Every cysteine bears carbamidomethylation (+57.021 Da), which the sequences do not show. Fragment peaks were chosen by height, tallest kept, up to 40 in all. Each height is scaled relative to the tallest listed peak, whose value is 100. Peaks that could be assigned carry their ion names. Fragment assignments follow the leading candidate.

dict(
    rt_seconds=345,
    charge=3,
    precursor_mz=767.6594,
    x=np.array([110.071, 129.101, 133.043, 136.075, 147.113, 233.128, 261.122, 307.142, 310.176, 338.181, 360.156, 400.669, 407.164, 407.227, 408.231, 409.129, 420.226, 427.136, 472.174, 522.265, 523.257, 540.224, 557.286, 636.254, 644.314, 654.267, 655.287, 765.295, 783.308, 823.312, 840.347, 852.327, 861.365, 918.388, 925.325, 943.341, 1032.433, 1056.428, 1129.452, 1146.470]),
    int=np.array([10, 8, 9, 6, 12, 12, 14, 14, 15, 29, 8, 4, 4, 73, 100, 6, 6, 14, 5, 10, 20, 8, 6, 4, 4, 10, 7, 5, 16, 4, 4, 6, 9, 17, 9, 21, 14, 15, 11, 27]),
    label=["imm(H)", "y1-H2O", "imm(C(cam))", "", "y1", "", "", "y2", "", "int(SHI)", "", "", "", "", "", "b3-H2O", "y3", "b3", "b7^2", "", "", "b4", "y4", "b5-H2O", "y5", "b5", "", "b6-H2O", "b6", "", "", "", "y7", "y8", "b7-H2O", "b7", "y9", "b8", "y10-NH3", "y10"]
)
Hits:
- ECHINECLVNNGGCSHICK - 99%
Chemical formula: C90H145N31O32S4
Precursor error: +0.4 ppm
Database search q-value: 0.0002

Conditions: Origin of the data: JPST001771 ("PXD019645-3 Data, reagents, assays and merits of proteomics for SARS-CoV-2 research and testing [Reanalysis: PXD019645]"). Sample conditions: material: cells. Proteins were subjected to digestion with trypsin. What were the spectra measured on? Orbitrap Fusion Lumos.